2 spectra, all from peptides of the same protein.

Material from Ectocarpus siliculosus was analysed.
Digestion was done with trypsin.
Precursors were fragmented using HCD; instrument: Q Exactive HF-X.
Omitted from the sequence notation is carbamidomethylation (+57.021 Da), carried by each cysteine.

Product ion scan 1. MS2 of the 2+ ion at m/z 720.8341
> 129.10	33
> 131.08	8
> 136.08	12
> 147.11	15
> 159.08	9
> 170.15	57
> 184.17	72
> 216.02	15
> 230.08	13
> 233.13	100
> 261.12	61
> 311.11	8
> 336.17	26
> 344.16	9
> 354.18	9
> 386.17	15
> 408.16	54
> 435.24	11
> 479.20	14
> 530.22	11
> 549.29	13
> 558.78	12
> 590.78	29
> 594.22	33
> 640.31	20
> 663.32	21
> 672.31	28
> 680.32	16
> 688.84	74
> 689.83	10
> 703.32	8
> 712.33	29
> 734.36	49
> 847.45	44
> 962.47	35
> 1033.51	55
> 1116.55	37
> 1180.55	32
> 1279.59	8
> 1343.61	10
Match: PYM[Oxidation]ADIANNCKK
How sure: 0.99
Alternative assignments: -
Ions assigned: a2 233.13, precursor-CH4SO++ 688.84, b2 261.12, y9 1033.51, b3 408.16, y6 734.36, y7 847.45, y10-CH4SO 1116.55, y8 962.47, b5 594.22, y1-H2O 129.10, y10 1180.55, y10++ 590.78, precursor-NH3++ 712.33, y11++ 672.31, y5 663.32, y11-CH4SO++ 640.31, y1 147.11, b4 479.20, y4 549.29, y10-CH4SO++ 558.78, imm(Y) 136.08, y3 435.24, b5-CH4SO 530.22, y11 1343.61, b3-CH4SO 344.16, int YM[Oxidation] 311.11

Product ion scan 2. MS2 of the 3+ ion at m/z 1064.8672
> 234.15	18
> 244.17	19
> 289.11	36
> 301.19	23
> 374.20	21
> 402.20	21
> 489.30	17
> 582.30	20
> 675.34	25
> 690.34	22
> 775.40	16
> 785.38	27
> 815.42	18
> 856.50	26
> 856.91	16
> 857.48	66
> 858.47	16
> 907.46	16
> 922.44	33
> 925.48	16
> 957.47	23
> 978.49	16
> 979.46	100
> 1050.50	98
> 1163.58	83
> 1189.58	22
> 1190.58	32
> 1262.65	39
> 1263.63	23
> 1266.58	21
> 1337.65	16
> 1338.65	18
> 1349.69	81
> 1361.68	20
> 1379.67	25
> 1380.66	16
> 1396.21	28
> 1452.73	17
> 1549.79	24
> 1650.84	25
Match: SSNIN[Deamidated]GKLSYSNLYTSISVLAGHYASYGPK
How sure: 0.95
Alternative assignments: -
Ions assigned: y9 979.46, y10 1050.50, y11 1163.58, y13 1349.69, y12 1262.65, b3 289.11, y8 922.44, y26++ 1396.21, y7 785.38, y16 1650.84, y13++ 675.34, b13 1379.67, y15 1549.79, y3 301.19, b18-NH3++ 957.47, y22++ 1189.58, b13++ 690.34, b4 402.20, b12 1266.58, a4 374.20, y11++ 582.30, b13-H2O 1361.68, y2 244.17, b8 815.42, y27++ 1452.73, b16-H2O++ 856.91, y15++ 775.40, y17++ 907.46

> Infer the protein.
Photosystem II 11 kDa protein (PSB, D8LJ72).

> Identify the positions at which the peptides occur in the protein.
PYMADIANNCKK (128-139), SSNINGKLSYSNLYTSISVLAGHYASYGPK (151-180).

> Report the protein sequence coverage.
The peptides cover 42 of the 206 residues, i.e. 20%.